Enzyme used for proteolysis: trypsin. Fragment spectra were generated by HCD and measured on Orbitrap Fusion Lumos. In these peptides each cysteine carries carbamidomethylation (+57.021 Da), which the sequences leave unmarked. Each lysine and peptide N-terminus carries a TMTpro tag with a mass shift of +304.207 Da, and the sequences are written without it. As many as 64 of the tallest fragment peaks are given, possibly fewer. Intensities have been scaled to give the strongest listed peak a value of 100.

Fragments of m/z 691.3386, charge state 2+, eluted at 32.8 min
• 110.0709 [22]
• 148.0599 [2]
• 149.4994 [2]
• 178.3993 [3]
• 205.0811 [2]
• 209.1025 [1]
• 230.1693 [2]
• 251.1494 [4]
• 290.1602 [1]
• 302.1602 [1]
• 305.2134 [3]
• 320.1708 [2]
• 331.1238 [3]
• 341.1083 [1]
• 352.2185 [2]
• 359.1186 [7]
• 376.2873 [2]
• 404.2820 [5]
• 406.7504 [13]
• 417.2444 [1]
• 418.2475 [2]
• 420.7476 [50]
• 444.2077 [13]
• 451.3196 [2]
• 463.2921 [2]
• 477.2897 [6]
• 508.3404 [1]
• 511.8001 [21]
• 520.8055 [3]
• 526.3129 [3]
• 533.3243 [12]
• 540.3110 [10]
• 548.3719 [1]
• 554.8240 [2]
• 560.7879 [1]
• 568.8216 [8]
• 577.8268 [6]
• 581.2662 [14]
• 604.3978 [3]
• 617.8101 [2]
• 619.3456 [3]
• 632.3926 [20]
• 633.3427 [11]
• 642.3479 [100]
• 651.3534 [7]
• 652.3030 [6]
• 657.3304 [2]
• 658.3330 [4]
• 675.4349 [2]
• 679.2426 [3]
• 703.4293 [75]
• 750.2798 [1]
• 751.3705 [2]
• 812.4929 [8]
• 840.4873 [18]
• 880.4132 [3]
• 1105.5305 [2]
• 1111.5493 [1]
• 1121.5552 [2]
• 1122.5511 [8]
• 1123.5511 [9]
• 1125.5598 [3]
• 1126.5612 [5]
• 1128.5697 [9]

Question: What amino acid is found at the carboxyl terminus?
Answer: Glutamate, symbol E.

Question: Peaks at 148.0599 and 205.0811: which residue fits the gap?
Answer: Gap: 57.0212 | Match: glycine (G) | Residue mass: 57.0215

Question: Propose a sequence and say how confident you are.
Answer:
* VEVAHIS[Phospho]GGE | firm

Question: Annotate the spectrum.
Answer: 148.0599 -> y1 | 205.0811 -> y2 | 679.2426 -> y6 | 750.2798 -> y7 | 404.2820 -> b1 | 533.3243 -> b2 | 632.3926 -> b3 | 703.4293 -> b4 | 840.4873 -> b5 | 420.7476 -> b5²⁺ | 477.2897 -> b6²⁺ | 560.7879 -> b7²⁺ | 617.8101 -> b9²⁺ | 331.1238 -> y4-H3PO4 | 444.2077 -> y5-H3PO4 | 581.2662 -> y6-H3PO4 | 652.3030 -> y7-H3PO4 | 751.3705 -> y8-H3PO4 | 880.4132 -> y9-H3PO4 | 511.8001 -> b7-H3PO4²⁺ | 540.3110 -> b8-H3PO4²⁺ | 568.8216 -> b9-H3PO4²⁺ | 376.2873 -> a1 | 604.3978 -> a3 | 675.4349 -> a4 | 812.4929 -> a5 | 642.3479 -> p-H3PO4²⁺ | 209.1025 -> AH internal | 251.1494 -> HI internal | 110.0709 -> imm(H) | 305.2134 -> whole tag

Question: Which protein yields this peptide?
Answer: Zinc finger and BTB domain-containing protein 11 (ZBTB11, O95625), residues 1044 to 1053.

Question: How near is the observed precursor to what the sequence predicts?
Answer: m/z calculated: 691.3378. Resulting error: +1.1 ppm.

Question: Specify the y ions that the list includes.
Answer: y1, y2, y6 and y7.

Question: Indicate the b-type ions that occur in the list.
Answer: b1, b2, b3, b4, b5, b6, b7 and b9.